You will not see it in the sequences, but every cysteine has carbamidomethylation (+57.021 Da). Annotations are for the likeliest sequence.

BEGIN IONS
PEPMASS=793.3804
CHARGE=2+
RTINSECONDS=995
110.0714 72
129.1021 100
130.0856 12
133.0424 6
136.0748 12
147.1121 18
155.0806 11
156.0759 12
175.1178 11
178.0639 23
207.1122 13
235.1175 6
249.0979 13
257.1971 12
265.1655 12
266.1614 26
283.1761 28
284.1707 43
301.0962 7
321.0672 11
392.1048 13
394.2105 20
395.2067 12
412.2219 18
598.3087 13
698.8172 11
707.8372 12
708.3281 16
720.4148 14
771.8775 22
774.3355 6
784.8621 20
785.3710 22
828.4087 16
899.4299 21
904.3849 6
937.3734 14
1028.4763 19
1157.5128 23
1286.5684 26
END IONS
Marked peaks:
110.07,H immonium
129.10,y1-H2O
130.09,y1-NH3
147.11,y1
266.16,y2-H2O
283.18,b2-NH3
284.17,y2
395.21,y3-NH3
412.22,b3-NH3
598.31,y4
698.82,y11-H2O 2+
707.84,y11 2+
784.86,precursor-NH3 2+
785.37,precursor-NH3 2+ iso1
828.41,y6
899.43,y7
1028.48,y8
1157.51,y9
1286.57,y10
Matches:
1. [+43.0058]-KKEEEATEWQHK, 0.99
Mods: carbamylation on the N-terminus; Formula: C68H104N20O24; Calculated monoisotopic mass: 1584.7532 Da; Mass error: -4.4 ppm; Bond coverage: 9 of 11; Source protein: Radixin (RDX, P35241); Protein positions: 437-448; Observed mass: 1584.746 Da

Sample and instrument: Sample from Homo sapiens. Sample details: material: lung tissue; clinical group: adjacent non-tumor lung; method: label-free LC-MS/MS, Q Exactive, basic reversed-phase fractionation; fraction: bRPLC fraction 11. Enzyme used for proteolysis: trypsin. Dissociation method: HCD.